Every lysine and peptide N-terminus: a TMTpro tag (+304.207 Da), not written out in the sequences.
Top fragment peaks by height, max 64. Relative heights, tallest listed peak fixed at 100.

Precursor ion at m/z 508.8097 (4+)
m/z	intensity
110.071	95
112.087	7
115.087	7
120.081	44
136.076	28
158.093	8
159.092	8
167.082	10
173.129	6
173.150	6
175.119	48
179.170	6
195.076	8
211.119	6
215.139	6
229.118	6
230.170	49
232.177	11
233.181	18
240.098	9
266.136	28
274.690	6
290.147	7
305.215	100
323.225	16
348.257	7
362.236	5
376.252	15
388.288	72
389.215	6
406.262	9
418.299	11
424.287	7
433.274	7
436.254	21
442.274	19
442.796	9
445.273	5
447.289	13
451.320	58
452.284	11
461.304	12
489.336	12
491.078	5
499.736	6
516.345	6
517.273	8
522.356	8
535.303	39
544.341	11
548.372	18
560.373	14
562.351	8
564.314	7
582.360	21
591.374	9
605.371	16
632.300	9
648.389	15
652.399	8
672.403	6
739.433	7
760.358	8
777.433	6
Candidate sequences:
#1 TEIEKLQMK (0.99)
Modified residues: only the fixed ones | Molecular formula: C72[13C]21H161N15[15N]6O25S | Theoretical neutral mass: 2031.2220 Da | Error: -6.0 ppm | Bonds covered: 7 of 8 | Protein: Proteasome subunit alpha type-3 (PSMA3, P25788) | Location: 175-183 | Taxon: Homo sapiens
Peak identities:
110.071	95	?
112.087	7	?
115.087	7	?
120.081	44	?
136.076	28	?
158.093	8	?
159.092	8	?
167.082	10	?
173.129	6	?
173.150	6	?
175.119	48	?
179.170	6	?
195.076	8	?
211.119	6	?
215.139	6	?
229.118	6	?
230.170	49	?
232.177	11	?
233.181	18	?
240.098	9	?
266.136	28	?
274.690	6	?
290.147	7	?
305.215	100	intact tag
323.225	16	?
348.257	7	?
362.236	5	?
376.252	15	?
388.288	72	?
389.215	6	?
406.262	9	b1
418.299	11	?
424.287	7	?
433.274	7	?
436.254	21	?
442.274	19	?
442.796	9	?
445.273	5	?
447.289	13	?
451.320	58	y1
452.284	11	?
461.304	12	?
489.336	12	?
491.078	5	?
499.736	6	?
516.345	6	?
517.273	8	?
522.356	8	?
535.303	39	b2
544.341	11	?
548.372	18	?
560.373	14	?
562.351	8	?
564.314	7	?
582.360	21	y2
591.374	9	?
605.371	16	b5^2+
632.300	9	?
648.389	15	b3
652.399	8	?
672.403	6	?
739.433	7	?
760.358	8	?
777.433	6	b4

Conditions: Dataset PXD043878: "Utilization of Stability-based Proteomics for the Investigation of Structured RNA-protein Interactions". The material is from Homo sapiens. Sample conditions: strain: LNCaP; material: nuclear lysate. Protease for the digest: trypsin. Note that the data were acquired on Orbitrap Exploris 480 with HCD fragmentation.